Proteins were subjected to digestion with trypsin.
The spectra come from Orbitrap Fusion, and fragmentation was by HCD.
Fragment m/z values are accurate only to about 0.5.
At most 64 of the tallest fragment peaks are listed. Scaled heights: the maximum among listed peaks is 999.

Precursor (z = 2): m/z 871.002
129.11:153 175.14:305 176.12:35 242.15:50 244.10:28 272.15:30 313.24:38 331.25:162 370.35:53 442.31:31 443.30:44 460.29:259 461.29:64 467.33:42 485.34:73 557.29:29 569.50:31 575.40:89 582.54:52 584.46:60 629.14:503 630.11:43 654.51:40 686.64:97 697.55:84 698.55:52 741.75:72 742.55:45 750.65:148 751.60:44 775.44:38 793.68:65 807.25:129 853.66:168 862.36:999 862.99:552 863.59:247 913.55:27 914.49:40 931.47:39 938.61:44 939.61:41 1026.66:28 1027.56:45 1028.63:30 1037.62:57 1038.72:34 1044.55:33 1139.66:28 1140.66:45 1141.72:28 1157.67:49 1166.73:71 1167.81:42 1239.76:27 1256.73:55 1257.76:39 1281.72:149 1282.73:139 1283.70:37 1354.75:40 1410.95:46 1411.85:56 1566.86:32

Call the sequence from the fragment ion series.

Precursor m/z = 871.002, charge = 2+, neutral mass = 1739.989 Da.

For the y series, read from the C-terminus and start from water plus a proton (19.018):
y1 175.14: +156.12 = R
y2 331.25: +156.11 = R
y3 460.29: +129.04 = E
y4 575.40: +115.11 = D
y ion 931.47: +356.07 = a gap of unknown composition
y ion 1044.55: +113.08 = L/I
y ion 1157.67: +113.12 = L/I
y ion 1256.73: +99.06 = V
The whole peptide (MH+) lies 484.27 above the last y ion, matching a gap of unknown composition

b fragments, read from the N-terminus, starting with one proton (1.007):
b2 242.15: +241.14 = a mass that would fit K/Q + L/I
b3 370.35: +128.20 = K/Q
b4 485.34: +114.99 = D
b5 584.46: +99.12 = V
b6 697.55: +113.09 = L/I
b8 938.61: +241.06 = a mass that would fit K/Q + L/I
b9 1037.62: +99.01 = V
b10 1166.73: +129.11 = E
b11 1281.72: +114.99 = D
b12 1410.95: +129.23 = E
b13 1566.86: +155.91 = R
End of the b ladder to MH+ - H2O: 156.13 = R

b 938.61 plus y 931.47 differs from the neutral mass plus two protons by 128.08 = K/Q

What the steps support is <241.14>(K/Q)DVLL(K/Q)VEDERR; they leave the rest open. Any L could be I.

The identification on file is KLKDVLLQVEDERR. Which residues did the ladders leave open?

KL weighs 241.179, for the gap of 241.14.
Calculated mass 1739.989 Da; observed 1739.989 Da.

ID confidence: 0.99
Fragment matches: 175.14: y1, 242.15: b2, 313.24: y2-H2O, 331.25: y2, 370.35: b3, 442.31: y3-H2O, 443.30: y3-NH3, 460.29: y3, 461.29: y3 13C, 467.33: b4-H2O, 485.34: b4, 557.29: y4-H2O, 575.40: y4, 584.46: b5, 629.14: y10++, 686.64: y11++, 697.55: b6, 750.65: y12++, 793.68: b7-NH3, 807.25: y13++, 862.36: p-H2O++, 913.55: y7-H2O, 914.49: y7-NH3, 931.47: y7, 938.61: b8, 1026.66: y8-H2O, 1027.56: y8-NH3, 1028.63: y8-NH3 13C, 1037.62: b9, 1038.72: b9 13C, 1044.55: y8, 1139.66: y9-H2O, 1140.66: y9-NH3, 1141.72: y9-NH3 13C, 1157.67: y9, 1166.73: b10, 1167.81: b10 13C, 1239.76: y10-NH3, 1256.73: y10, 1257.76: y10 13C, 1281.72: b11, 1282.73: b11 13C, 1354.75: y11-NH3, 1410.95: b12, 1566.86: b13